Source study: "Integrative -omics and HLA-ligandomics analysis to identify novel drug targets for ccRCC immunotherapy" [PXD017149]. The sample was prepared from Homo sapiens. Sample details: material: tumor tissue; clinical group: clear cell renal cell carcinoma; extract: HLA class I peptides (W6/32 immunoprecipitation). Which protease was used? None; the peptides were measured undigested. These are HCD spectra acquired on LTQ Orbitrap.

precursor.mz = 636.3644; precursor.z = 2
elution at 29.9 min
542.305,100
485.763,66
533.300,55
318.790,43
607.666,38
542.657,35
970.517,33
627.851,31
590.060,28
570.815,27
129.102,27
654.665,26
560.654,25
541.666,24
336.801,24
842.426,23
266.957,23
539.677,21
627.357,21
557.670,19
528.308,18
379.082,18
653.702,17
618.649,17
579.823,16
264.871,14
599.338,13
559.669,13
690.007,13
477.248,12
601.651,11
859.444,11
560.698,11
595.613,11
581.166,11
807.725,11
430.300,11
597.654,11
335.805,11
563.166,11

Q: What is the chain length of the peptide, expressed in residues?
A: Length: 10 residues.

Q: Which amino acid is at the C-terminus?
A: Leucine or isoleucine, symbol L/I.

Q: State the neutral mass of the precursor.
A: A neutral mass of 1270.714 Da follows from (m/z − 1.00728) × 2.

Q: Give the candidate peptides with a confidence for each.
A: KRWQNEKLGL
Est. probability: 99%

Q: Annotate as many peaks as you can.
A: 430.300 [y4], 477.248 [b7-NH3++], 485.763 [b7++], 533.300 [b8-H2O++], 542.305 [b8++], 570.815 [b9++], 599.338 [b4], 627.357 [p-H2O++], 627.851 [p-NH3++], 842.426 [b6], 970.517 [b7]